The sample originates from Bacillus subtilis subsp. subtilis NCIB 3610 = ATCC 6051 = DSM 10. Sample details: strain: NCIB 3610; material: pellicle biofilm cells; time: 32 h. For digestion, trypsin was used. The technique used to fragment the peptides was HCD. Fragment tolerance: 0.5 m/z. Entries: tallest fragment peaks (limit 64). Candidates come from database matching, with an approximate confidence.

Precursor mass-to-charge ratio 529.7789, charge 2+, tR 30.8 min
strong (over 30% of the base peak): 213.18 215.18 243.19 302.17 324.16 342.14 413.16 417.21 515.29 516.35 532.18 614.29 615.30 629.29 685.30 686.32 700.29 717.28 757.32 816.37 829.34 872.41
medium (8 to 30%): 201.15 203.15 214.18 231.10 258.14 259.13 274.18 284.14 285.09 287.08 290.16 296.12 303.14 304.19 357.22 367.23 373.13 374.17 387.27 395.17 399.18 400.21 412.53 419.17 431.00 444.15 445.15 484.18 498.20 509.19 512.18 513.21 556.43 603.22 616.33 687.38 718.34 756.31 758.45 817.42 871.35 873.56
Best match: ELVNAIEDR (almost certain, 99%)
Elemental formula: C44H75N13O17 | Precursor error: +2.7 ppm | Matched intensity: 26% | Bond coverage: 6 of 8 | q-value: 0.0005 | Organism: Bacillus subtilis
Labelled peaks:
  215.18 a2
  243.19 b2
  290.16 y2
  302.17 y5++
  324.16 b3-H2O
  342.14 b3
  419.17 y3
  509.19 b5-H2O
  532.18 y4
  603.22 y5
  717.28 y6
  718.34 y6 iso1
  816.37 y7
  817.42 y7 iso1